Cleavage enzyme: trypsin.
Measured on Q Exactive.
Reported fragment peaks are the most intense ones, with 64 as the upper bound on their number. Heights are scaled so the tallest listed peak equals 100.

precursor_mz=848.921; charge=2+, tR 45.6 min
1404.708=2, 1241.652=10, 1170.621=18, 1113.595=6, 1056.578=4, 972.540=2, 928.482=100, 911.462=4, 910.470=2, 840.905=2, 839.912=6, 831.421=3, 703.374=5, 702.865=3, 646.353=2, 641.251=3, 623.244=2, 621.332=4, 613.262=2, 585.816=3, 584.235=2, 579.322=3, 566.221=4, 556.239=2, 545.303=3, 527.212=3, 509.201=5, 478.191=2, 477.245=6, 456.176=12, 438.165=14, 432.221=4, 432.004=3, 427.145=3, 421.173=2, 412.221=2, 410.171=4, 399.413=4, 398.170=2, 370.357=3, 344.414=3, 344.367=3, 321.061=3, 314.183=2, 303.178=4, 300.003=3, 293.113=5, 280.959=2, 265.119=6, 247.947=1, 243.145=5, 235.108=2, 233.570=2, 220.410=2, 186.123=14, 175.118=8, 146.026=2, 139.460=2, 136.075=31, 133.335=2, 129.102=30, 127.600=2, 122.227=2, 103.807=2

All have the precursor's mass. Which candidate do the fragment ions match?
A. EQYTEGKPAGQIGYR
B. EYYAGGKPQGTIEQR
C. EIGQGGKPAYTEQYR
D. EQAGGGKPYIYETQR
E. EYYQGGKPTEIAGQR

B = EYYAGGKPQGTIEQR.

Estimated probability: 99%
Peak identities: immonium Y = 136.075, y1 = 175.118, GK internal = 186.123, YA internal = 235.108, GGK internal = 243.145, a2 = 265.119, b2 = 293.113, y2 = 303.178, AGGK internal = 314.183, YYA internal = 398.170, y3 = 432.221, b3-H2O = 438.165, b3 = 456.176, b4-H2O = 509.201, b4 = 527.212, y4 = 545.303, a5 = 556.239, b5-H2O = 566.221, b5 = 584.235, y11 2+ = 585.816, a6 = 613.262, y12 2+ = 621.332, b6-H2O = 623.244, b6 = 641.251, y5 = 646.353, y13 2+ = 702.865, y6 = 703.374, y7 = 831.421, parent-H2O 2+ = 839.912, y8-H2O = 910.470, y8-NH3 = 911.462, y8 = 928.482, y9 = 1056.578, y10 = 1113.595, y11 = 1170.621, y12 = 1241.652, y13 = 1404.708